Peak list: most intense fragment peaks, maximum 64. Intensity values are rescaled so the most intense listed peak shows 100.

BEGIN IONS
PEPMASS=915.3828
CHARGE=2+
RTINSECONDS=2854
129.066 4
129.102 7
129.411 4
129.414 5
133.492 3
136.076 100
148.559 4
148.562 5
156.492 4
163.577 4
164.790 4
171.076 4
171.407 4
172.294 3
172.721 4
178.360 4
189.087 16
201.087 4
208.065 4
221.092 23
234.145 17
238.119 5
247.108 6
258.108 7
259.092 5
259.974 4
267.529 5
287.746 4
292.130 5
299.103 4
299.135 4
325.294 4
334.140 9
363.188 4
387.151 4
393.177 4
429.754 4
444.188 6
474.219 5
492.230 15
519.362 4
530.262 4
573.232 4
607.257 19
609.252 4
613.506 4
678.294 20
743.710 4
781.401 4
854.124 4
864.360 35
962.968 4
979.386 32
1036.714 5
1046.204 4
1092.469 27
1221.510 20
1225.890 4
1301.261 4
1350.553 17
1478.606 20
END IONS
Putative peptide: STYGAEELDGEADEESK [0.99]
PTMs: none; Elemental formula: C74H112N18O36; Precursor error: +1.3 ppm; Intensity explained: 75%; Backbone bonds with an ion: 12 of 16; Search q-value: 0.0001; Observed mass: 1828.751 Da
Peak labels: 129.066 -> GA internal | 129.102 -> y1-H2O | 136.076 -> imm(Y) | 171.076 -> b2-H2O | 189.087 -> b2 | 201.087 -> AE internal | 221.092 -> YG internal | 234.145 -> y2 | 258.108 -> GAE internal | 259.092 -> EE internal | 292.130 -> YGA internal | 334.140 -> b3-H2O | 363.188 -> y3 | 387.151 -> GAEE internal | 393.177 -> TYGA internal | 474.219 -> y4-H2O | 492.230 -> y4 | 607.257 -> y5 | 609.252 -> b6 | 678.294 -> y6 | 864.360 -> y8 | 979.386 -> y9 | 1092.469 -> y10 | 1221.510 -> y11 | 1350.553 -> y12 | 1478.606 -> y14

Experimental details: Proteins were digested with trypsin. Instrument = Q Exactive.